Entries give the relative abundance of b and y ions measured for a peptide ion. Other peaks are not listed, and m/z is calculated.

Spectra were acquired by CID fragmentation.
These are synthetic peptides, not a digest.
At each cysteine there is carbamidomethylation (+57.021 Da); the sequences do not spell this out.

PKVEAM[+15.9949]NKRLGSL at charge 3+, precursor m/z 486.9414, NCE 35
m/z 226.15: 12 b2+, m/z 325.22: 5 b3+, m/z 394.24: 2 y7++, m/z 454.27: 11 b4+, m/z 457.74: 2 b8++
m/z 467.76: 3 y8++, m/z 503.28: 19 y9++, m/z 535.79: 5 b9++, m/z 545.34: 5 y5+, m/z 567.80: 24 y10++
m/z 617.33: 100 y11++, m/z 620.85: 2 b11++, m/z 664.36: 3 b12++, m/z 672.34: 6 b6+, m/z 673.44: 9 y6+
m/z 681.38: 30 y12++, m/z 787.48: 3 y7+

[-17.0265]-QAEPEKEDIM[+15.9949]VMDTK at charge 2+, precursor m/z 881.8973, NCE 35
m/z 248.16: 9 y2+, m/z 312.12: 3 b3+, m/z 363.19: 14 y3+, m/z 398.18: 3 b7++, m/z 409.17: 4 b4+
m/z 427.21: 1 y7++, m/z 455.69: 3 b8++, m/z 494.23: 31 y4+, m/z 512.24: 2 b9++, m/z 538.21: 4 b5+
m/z 585.75: 7 b10++, m/z 593.30: 16 y5+, m/z 613.29: 22 y10++, m/z 635.29: 3 b11++, m/z 666.31: 5 b6+
m/z 677.82: 16 y11++, m/z 700.81: 4 b12++, m/z 726.34: 100 y12++, m/z 740.33: 28 y6+, m/z 758.32: 8 b13++
m/z 790.86: 6 y13++, m/z 795.35: 22 b7+, m/z 808.84: 21 b14++, m/z 826.38: 3 y14++, m/z 853.42: 49 y7+
m/z 910.38: 47 b8+, m/z 968.44: 27 y8+, m/z 1023.46: 17 b9+, m/z 1097.49: 41 y9+, m/z 1170.50: 7 b10+
m/z 1225.58: 10 y10+, m/z 1269.57: 9 b11+, m/z 1354.62: 1 y11+, m/z 1400.61: 11 b12+, m/z 1451.68: 28 y12+
m/z 1515.63: 77 b13+, m/z 1616.68: 7 b14+

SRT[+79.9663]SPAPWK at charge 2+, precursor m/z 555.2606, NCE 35
m/z 244.14: 9 b2+, m/z 256.60: 8 b4++, m/z 333.19: 12 y2+, m/z 340.64: 13 b6++, m/z 389.17: 3 b7++
m/z 425.15: 30 b3+, m/z 430.24: 100 y3+, m/z 433.69: 7 y7++, m/z 482.21: 7 b8++, m/z 501.28: 12 y4+
m/z 511.74: 7 y8++, m/z 512.19: 9 b4+, m/z 598.33: 34 y5+, m/z 609.24: 6 b5+, m/z 680.28: 88 b6+
m/z 685.37: 57 y6+, m/z 777.33: 7 b7+, m/z 866.38: 12 y7+, m/z 963.41: 43 b8+

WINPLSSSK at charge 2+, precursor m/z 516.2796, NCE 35
m/z 234.14: 1 y2+, m/z 300.17: 23 b2+, m/z 321.18: 2 y3+, m/z 408.21: 2 y4+, m/z 414.21: 14 b3+
m/z 618.35: 29 y6+, m/z 732.39: 100 y7+, m/z 845.47: 5 y8+